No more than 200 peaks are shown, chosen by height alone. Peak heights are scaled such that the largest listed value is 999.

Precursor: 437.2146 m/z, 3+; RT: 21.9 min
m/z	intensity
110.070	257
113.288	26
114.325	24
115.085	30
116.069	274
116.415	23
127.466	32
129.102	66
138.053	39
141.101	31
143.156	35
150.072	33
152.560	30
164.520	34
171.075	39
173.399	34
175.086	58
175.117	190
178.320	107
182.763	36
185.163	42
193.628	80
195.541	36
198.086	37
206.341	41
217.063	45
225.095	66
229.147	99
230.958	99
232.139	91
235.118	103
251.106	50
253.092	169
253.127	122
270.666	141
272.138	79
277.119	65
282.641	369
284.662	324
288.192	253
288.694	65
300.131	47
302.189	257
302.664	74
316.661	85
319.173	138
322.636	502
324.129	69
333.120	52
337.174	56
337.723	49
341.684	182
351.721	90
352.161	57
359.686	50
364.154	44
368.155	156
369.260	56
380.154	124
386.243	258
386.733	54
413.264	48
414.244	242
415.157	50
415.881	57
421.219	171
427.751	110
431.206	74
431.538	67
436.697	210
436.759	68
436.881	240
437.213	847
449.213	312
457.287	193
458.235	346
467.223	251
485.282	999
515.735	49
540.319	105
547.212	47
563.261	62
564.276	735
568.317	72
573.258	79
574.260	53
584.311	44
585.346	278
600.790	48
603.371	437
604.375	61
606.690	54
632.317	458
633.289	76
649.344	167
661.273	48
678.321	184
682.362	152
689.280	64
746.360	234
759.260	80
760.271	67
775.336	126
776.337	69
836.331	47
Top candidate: TRGVAM[+15.9949]NPVDHP
Conf.: very strong, 99%
Next best: none in contention
Molecular formula: C54H88N18O18S; Bonds covered: 8 of 11; Precursor neutral mass: 1308.622 Da; Termini: one end was not made by the enzyme
Fragment annotation:
b5 485.282
parent(3+) 437.213
y5 564.276
b6 632.317
y5(2+) 282.641
y4-H2O 449.213
y1 116.069
imm(H) 110.070
y4 467.223
b4 414.244
b7 746.360
a5 457.287
y6 678.321
y3 368.155
b7-CH4SO 682.362
y2 253.127
y2-H2O 235.118
b6(2+) 316.661
parent-H2O(3+) 431.206
b6-CH4SO 568.317
parent-H2O(3+) iso1 431.538
internal VDH 352.161
parent-CH4SO(3+) 415.881
internal AM[+15.9949]N 333.120

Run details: Organisms in this study: Yarrowia lipolytica and Rhodotorula toruloides. The enzyme used for digestion was trypsin. Tandem mass spectra were obtained by HCD.